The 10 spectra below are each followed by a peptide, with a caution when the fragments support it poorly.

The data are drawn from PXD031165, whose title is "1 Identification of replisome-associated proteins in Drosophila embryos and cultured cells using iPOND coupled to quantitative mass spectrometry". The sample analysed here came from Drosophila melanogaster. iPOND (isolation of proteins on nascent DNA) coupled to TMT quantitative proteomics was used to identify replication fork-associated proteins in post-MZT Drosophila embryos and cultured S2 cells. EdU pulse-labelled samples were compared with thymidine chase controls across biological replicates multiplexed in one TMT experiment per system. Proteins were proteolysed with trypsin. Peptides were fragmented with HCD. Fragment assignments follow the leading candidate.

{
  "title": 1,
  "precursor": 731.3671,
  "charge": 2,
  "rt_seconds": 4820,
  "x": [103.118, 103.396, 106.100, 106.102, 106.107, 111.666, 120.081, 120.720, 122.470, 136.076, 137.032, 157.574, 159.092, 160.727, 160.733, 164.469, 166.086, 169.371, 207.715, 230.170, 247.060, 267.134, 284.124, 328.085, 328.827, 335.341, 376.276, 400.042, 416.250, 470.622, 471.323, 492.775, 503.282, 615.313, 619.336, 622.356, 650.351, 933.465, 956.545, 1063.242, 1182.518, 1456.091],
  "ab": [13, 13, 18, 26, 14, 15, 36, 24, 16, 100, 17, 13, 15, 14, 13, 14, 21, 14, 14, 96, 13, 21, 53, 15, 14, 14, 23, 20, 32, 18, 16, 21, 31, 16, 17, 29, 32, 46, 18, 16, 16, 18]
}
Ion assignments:
mz,ion
166.086,y1 +F
267.134,y2 +T
416.250,b1 +(tmt)-W
503.282,b2 +S
650.351,b3 +F
933.465,b6 +PAD
622.356,a3
284.124,internal-PAD
120.081,imm F
136.076,imm Y
159.092,imm W
230.170,intact tag
Putative peptide: (tmt)-WSFPADYVTF
Estimated confidence: confident, 99%
Lower-ranked matches: -
Intensity explained: 51%; Bond coverage: 6 of 9; Taxon: Drosophila melanogaster; Neutral mass: 1460.720 Da

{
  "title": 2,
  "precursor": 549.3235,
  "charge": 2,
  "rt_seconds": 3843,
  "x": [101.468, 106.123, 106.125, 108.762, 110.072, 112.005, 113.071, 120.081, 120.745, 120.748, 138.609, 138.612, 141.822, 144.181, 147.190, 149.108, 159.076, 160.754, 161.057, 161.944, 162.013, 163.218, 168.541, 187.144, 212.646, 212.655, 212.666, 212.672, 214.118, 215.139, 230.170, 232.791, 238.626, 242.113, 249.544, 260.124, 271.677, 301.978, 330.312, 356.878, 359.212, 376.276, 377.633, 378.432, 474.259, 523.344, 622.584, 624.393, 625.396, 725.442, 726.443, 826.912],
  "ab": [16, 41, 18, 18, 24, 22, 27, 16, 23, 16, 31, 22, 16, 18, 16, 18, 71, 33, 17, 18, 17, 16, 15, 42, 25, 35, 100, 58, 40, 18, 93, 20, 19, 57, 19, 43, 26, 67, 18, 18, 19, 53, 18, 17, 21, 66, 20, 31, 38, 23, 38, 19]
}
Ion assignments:
mz,ion
376.276,y1 +K(tmt)
523.344,y2 +F
624.393,y3 +T
725.442,y4 +T
159.076,b2 +TG
260.124,b3 +T
474.259,b5 +IT
242.113,b3-H2O
120.081,imm F
230.170,intact tag
Putative peptide: TGTITTFK(tmt)
Estimated confidence: confident, 99%
Lower-ranked matches: -
Intensity explained: 30%; Bond coverage: 6 of 7; Taxon: Drosophila melanogaster; Neutral mass: 1096.632 Da

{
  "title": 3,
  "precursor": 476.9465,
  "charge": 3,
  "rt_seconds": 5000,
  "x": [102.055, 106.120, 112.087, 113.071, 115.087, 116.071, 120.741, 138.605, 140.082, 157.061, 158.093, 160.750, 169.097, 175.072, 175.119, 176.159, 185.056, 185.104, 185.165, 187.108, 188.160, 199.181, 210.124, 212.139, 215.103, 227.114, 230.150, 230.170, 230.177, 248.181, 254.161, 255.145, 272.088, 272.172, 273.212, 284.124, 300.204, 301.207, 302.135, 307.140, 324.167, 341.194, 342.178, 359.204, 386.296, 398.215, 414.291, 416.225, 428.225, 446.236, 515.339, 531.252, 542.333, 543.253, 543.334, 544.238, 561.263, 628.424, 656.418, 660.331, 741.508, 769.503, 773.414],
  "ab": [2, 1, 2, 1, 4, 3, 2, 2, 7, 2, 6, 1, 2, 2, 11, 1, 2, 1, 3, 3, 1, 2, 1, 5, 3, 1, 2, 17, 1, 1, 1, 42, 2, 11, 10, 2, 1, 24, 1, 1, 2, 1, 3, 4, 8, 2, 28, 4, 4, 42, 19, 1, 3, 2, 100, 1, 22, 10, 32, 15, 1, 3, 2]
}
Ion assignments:
mz,ion
175.119,y1 +R
272.172,y2 +P
359.204,y3 +S
446.236,y4 +S
561.263,y5 +D
660.331,y6 +V
773.414,y7 +I
301.207,b1 +(tmt)-A
414.291,b2 +L
543.334,b3 +E
656.418,b4 +L
769.503,b5 +I
158.093,y1-NH3
254.161,y2-H2O
255.145,y2-NH3
341.194,y3-H2O
342.178,y3-NH3
428.225,y4-H2O
543.253,y5-H2O
544.238,y5-NH3
273.212,a1
386.296,a2
515.339,a3
628.424,a4
741.508,a5
157.061,internal-SS-H2O
175.072,internal-SS
187.108,internal-VD-CO
215.103,internal-VD
284.124,internal-VDS-H2O
302.135,internal-VDS
102.055,imm E
112.087,imm R-NH3
230.170,intact tag
Putative peptide: (tmt)-ALELIVDSSPR
Estimated confidence: confident, 99%
Lower-ranked matches: -
Intensity explained: 87%; Bond coverage: 10 of 10; Neutral mass: 1427.818 Da

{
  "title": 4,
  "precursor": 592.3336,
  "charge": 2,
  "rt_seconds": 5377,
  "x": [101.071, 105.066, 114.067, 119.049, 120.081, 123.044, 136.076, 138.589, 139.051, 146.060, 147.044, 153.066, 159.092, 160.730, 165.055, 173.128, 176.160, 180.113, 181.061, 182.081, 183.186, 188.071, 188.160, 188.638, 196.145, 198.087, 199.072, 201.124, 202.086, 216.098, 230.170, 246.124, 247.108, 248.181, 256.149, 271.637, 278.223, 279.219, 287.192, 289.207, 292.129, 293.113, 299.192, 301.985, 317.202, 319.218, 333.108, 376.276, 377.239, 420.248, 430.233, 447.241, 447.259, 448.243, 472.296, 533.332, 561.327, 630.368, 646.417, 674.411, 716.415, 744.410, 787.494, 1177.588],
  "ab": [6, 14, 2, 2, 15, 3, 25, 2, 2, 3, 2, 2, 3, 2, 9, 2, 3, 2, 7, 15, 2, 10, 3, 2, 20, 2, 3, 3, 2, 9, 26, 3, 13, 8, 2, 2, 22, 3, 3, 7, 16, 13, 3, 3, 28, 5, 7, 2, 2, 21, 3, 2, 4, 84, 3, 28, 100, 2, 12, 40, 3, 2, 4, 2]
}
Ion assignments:
mz,ion
182.081,y1 +Y
317.202,b1 +(tmt)-S
448.243,b2 +M
561.327,b3 +L
674.411,b4 +L
787.494,b5 +L
292.129,y2-H2O
293.113,y2-NH3
430.233,b2-H2O
289.207,a1
420.248,a2
533.332,a3
646.417,a4
173.128,internal-LS-CO
198.087,internal-SQ-H2O
201.124,internal-LS
216.098,internal-SQ
101.071,imm Q
136.076,imm Y
230.170,intact tag
Putative peptide: (tmt)-SMLLLSQY
Estimated confidence: confident, 99%
Lower-ranked matches: -
Intensity explained: 68%; Bond coverage: 6 of 7; Taxon: Drosophila melanogaster; Neutral mass: 1182.653 Da

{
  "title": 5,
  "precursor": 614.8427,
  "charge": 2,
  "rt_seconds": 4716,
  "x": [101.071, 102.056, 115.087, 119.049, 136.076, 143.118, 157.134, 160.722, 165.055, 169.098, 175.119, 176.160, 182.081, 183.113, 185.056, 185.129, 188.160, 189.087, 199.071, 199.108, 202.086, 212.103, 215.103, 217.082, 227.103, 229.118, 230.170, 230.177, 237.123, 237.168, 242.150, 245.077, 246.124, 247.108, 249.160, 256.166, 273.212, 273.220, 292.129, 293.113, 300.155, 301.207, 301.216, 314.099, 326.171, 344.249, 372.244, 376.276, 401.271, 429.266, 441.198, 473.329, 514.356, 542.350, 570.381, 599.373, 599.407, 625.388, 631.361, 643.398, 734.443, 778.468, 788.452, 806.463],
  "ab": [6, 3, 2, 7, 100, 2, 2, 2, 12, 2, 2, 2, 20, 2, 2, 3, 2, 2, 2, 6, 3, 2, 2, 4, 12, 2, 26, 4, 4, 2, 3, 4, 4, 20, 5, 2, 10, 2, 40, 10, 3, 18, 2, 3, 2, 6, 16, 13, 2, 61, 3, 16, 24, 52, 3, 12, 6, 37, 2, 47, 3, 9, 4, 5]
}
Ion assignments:
mz,ion
182.081,y1 +Y
301.207,b1 +(tmt)-A
372.244,b2 +A
429.266,b3 +G
542.350,b4 +I
643.398,b5 +T
806.463,b6 +Y
292.129,y2-H2O
293.113,y2-NH3
625.388,b5-H2O
788.452,b6-H2O
273.212,a1
344.249,a2
401.271,a3
514.356,a4
778.468,a6
242.150,internal-IQ
101.071,imm Q
136.076,imm Y
230.170,intact tag
Putative peptide: (tmt)-AAGITYIQY
Estimated confidence: confident, 99%
Lower-ranked matches: -
Intensity explained: 72%; Bond coverage: 7 of 8; Taxon: Drosophila melanogaster; Neutral mass: 1227.671 Da

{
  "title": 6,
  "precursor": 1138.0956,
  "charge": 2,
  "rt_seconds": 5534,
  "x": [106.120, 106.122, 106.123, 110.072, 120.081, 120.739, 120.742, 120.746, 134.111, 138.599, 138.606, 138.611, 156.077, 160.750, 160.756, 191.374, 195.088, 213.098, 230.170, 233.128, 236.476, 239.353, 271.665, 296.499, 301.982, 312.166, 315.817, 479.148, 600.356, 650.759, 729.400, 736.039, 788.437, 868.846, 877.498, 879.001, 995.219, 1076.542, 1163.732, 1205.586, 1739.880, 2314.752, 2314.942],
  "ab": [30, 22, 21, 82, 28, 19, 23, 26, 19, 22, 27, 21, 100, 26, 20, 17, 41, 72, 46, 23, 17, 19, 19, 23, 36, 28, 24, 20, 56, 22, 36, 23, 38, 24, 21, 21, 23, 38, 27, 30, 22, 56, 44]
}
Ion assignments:
mz,ion
156.077,y1 +H
213.098,y2 +G
312.166,y3 +V
600.356,b4
729.400,b5 +E
1076.542,b8 +SPY
1205.586,b9 +E
195.088,y2-H2O
110.072,imm H
120.081,imm F
230.170,intact tag
Putative peptide: (tmt)-VGVDESPYENTLVLAFVGH
Estimated confidence: fairly confident, 90%
Lower-ranked matches: -
Intensity explained: 41%; Bond coverage: 7 of 18; Taxon: Drosophila melanogaster; Neutral mass: 2274.177 Da

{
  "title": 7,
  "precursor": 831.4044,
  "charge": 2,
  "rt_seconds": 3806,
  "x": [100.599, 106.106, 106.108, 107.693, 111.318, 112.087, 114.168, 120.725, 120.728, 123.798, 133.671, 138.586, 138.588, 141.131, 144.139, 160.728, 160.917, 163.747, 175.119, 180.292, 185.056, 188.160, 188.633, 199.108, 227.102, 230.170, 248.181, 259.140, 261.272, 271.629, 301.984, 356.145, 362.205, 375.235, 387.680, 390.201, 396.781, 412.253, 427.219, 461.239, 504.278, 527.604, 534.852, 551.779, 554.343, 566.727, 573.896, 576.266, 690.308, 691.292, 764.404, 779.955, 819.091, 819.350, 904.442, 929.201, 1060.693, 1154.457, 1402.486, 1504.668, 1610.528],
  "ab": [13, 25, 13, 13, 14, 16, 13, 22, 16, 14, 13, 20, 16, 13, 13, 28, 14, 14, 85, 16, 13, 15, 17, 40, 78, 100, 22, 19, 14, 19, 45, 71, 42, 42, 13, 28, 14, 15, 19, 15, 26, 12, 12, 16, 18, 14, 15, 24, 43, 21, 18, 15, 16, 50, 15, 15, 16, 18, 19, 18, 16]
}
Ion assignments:
mz,ion
175.119,y1 +R
375.235,y3 +VT
504.278,y4 +E
390.201,b1 +(tmt)-C(cam)
461.239,b2 +A
576.266,b3 +N(deam)
691.292,b4 +D
819.350,b5 +Q
259.140,y2-NH3
362.205,a1
356.145,internal-PEE
112.087,imm R-NH3
230.170,intact tag
Putative peptide: (tmt)-C(cam)AN(deam)DQLPEEVTR
Estimated confidence: leaning, 75%
Lower-ranked matches: (tmt)-C(cam)ANDQ(deam)LPEEVTR (doubtful, 25%)
Same sequence; the site is what is uncertain.
Taxon: Drosophila melanogaster; Neutral mass: 1660.794 Da

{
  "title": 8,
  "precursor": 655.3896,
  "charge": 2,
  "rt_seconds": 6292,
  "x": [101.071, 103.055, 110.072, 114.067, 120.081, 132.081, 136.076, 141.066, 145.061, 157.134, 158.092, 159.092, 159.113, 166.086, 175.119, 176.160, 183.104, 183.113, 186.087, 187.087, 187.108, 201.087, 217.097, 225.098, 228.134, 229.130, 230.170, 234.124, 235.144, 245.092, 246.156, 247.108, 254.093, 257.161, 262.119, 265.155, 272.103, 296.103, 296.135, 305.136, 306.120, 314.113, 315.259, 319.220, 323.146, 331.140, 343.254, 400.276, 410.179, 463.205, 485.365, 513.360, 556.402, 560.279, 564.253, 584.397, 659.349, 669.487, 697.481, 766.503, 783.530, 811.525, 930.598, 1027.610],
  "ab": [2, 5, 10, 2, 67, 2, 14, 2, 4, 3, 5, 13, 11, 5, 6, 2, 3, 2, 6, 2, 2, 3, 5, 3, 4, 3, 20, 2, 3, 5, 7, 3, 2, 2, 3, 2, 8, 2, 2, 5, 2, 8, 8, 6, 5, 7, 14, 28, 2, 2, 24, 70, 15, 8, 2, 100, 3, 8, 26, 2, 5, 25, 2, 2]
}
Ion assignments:
mz,ion
166.086,y1 +F
265.155,y2 +V
343.254,b1 +(tmt)-L
400.276,b2 +G
513.360,b3 +L
584.397,b4 +A
697.481,b5 +L
811.525,b6 +N
1027.610,b8-H2O
315.259,a1
485.365,a3
556.402,a4
669.487,a5
783.530,a6
159.113,internal-SV-CO
187.108,internal-SV
228.134,internal-LN
234.124,internal-NF-CO
262.119,internal-NF
120.081,imm F
230.170,intact tag
Putative peptide: (tmt)-LGLALNFSVF
Estimated confidence: confident, 99%
Lower-ranked matches: -
Intensity explained: 71%; Bond coverage: 8 of 9; Neutral mass: 1308.765 Da

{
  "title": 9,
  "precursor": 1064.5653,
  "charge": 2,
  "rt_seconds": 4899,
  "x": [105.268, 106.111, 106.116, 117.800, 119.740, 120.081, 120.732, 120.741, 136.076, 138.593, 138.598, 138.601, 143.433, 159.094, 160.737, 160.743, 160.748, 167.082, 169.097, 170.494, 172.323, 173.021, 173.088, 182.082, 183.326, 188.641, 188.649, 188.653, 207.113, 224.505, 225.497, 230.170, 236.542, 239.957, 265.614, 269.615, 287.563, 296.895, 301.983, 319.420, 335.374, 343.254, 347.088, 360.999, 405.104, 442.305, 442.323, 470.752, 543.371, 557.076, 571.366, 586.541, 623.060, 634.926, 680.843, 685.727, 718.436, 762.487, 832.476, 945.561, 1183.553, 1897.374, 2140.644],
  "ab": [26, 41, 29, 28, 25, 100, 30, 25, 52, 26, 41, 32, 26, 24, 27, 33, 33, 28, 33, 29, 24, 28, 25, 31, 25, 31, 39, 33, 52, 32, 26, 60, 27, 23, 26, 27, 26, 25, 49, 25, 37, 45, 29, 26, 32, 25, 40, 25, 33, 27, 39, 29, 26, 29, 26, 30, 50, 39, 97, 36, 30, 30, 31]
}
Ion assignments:
mz,ion
182.082,y1 +Y
343.254,b1 +(tmt)-L
442.323,b2 +V
571.366,b3 +E
718.436,b4 +F
832.476,b5 +N
945.561,b6 +L
543.371,a3
120.081,imm F
136.076,imm Y
230.170,intact tag
Putative peptide: (tmt)-LVEFNLPEYPALPSFY
Estimated confidence: leaning, 80%
Lower-ranked matches: -
Neutral mass: 2127.116 Da

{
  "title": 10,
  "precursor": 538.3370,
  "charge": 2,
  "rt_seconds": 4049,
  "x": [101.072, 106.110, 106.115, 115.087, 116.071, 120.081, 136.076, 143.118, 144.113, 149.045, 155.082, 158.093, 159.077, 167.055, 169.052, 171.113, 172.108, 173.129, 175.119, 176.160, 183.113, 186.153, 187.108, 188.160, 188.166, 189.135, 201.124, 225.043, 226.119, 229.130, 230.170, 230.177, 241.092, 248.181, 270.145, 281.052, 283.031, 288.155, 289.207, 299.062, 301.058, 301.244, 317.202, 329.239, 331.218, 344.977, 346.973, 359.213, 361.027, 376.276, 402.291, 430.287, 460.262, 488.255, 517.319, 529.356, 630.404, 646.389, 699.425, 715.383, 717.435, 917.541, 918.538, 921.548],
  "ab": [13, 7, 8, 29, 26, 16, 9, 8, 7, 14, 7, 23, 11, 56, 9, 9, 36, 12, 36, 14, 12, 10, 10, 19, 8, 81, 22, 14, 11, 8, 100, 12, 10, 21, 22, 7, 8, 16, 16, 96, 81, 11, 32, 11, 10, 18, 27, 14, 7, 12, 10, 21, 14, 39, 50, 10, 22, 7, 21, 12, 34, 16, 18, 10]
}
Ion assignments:
mz,ion
189.135,y1 +R(me)
646.389,y6
317.202,b1 +(tmt)-S
430.287,b2 +I
517.319,b3 +S
630.404,b4 +I
717.435,b5 +S
172.108,y1-NH3
699.425,b5-H2O
289.207,a1
402.291,a2
270.145,internal-SIS-H2O
288.155,internal-SIS
230.170,intact tag
Putative peptide: (tmt)-SISISVAR(me)
Estimated confidence: tentative, 55%
Lower-ranked matches: -
Neutral mass: 1074.659 Da